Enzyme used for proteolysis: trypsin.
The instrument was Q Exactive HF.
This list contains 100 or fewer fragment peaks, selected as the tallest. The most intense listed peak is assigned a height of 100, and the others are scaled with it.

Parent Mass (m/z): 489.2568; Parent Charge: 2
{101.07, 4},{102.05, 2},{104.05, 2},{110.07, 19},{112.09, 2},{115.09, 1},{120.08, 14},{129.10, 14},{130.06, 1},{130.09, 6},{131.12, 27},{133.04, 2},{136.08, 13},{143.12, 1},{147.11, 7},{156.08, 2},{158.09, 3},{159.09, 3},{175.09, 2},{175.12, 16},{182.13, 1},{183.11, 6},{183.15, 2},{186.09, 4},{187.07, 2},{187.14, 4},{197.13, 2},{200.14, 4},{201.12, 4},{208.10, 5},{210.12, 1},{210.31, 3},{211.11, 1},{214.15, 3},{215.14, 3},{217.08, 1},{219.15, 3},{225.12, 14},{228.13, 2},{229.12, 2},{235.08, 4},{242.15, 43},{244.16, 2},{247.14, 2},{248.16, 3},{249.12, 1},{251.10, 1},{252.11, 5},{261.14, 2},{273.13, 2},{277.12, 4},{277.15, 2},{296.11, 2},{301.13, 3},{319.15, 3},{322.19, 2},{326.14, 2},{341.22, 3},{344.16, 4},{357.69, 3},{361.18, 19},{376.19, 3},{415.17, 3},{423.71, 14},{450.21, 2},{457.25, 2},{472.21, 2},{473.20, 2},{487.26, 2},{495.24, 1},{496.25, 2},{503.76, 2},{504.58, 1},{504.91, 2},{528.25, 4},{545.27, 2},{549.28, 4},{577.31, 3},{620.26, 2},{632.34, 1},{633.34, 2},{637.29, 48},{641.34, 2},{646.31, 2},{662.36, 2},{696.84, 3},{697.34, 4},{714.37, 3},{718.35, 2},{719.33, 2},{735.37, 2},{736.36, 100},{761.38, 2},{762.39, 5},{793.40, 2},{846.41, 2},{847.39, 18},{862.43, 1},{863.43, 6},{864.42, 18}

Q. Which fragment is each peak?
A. 736.36 y6+; 637.29 y5+; 242.15 b2+; 361.18 y3+; 847.39 y7-NH3+; 864.42 y7+; 175.12 y1+; 120.08 F immonium; 225.12 b2-NH3+; 423.71 y7-H2O++; 101.07 Q immonium; 277.12 internal FE; 200.14 internal QV-CO; 344.16 y3-NH3+; 158.09 y1-NH3+; 319.15 y5++; 214.15 a2+; 376.19 internal VFE; 341.22 b3+; 219.15 internal VF-CO; 620.26 y5-NH3+; 102.05 E immonium; 719.33 y6-NH3+; 473.20 y4-NH3+; 247.14 internal VF; 112.09 R-NH3 immonium; 846.41 y7-H2O+; 472.21 y4-H2O+; 228.13 internal QV; 718.35 y6-H2O+; 187.07 internal EG; 249.12 internal FE-CO

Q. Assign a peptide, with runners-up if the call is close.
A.
#1 IQVFEGER - confident

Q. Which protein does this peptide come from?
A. Endoplasmic reticulum chaperone BIP (LOC116298213, A0A6P8IAZ2, Actinia tenebrosa), residues 470 to 477; it is shared, with other genes numbering 1.

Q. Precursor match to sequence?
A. m/z (calc) = 489.2562; error = +1.3 ppm.

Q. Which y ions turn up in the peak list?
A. y1, y3, y5, y6 and y7.

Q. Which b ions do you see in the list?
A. b2 and b3.